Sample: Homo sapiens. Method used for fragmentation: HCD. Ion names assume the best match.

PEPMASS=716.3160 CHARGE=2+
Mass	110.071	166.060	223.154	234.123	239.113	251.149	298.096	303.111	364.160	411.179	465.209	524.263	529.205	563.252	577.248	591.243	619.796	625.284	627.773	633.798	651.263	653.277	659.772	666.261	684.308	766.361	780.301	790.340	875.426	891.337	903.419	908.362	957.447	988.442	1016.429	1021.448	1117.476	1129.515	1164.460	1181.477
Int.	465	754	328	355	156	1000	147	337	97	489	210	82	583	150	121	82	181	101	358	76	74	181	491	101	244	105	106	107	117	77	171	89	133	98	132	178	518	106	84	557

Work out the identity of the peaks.
y2 (303.111) | y4 (529.205) | y5 (666.261) | y6 (780.301) | y7 (908.362) | y8 (1021.448) | y9 (1181.477) | y9++ (591.243) | y10++ (659.772) | b2 (251.149) | b3 (411.179) | b4 (524.263) | b6 (766.361) | b7 (903.419) | b9 (1129.515) | y2-CH4SO (239.113) | y4-CH4SO (465.209) | y7-NH3 (891.337) | y8-CH4SO (957.447) | y9-CH4SO (1117.476) | y9-NH3 (1164.460) | y10-CH4SO++ (627.773) | y10-NH3++ (651.263) | b10-NH3++ (625.284) | a2 (223.154) | a7 (875.426) | int HC(cam) (298.096) | int HPE (364.160) | imm H (110.071)

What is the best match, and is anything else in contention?
IHC(cam)LQNHPEHM(ox) 99%

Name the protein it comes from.
Glycerol-3-phosphate dehydrogenase [NAD(+)], cytoplasmic (GPD1, P21695), residues 339 to 349.

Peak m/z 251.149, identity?
At m/z 251.149: b2, corresponding to the first 2 residues (IH), charge 1+.